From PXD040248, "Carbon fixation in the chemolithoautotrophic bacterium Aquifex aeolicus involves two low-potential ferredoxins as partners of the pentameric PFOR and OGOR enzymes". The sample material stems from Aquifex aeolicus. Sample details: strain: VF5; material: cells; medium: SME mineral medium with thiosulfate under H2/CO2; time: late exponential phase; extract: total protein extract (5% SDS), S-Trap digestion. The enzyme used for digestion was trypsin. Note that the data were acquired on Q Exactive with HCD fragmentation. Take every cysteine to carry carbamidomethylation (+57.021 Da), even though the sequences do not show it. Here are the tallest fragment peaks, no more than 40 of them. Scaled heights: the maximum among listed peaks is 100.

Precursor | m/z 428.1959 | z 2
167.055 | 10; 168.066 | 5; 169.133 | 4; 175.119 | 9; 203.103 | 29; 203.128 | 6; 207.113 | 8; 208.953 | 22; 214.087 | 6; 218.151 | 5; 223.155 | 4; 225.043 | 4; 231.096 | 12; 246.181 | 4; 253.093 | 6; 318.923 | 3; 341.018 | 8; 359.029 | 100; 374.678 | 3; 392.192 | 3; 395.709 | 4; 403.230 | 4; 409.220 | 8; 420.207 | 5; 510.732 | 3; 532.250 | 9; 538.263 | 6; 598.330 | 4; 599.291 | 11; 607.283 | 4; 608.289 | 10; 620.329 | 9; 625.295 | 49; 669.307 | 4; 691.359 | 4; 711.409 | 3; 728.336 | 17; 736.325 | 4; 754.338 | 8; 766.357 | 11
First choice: TESEFSR
Confidence in the match: confident, 99%
Mods: none; Calculated mass: 854.3770 Da; Mass error: +0.3 ppm; Share of listed intensity explained: 31%; Backbone bonds with an ion: 5 of 6; From protein: Valine--tRNA ligase (valS, O67411); Location: 1045-1051; Species: Aquifex aeolicus; Order not fixed by the main ion series: F5-S6
Assignments:
175.119,y(1)+
203.103,a(2)+
231.096,b(2)+
392.192,y(3)-NH3+
409.220,y(3)+
538.263,y(4)+
607.283,y(5)-H2O+
625.295,y(5)+
736.325,y(6)-H2O+
754.338,y(6)+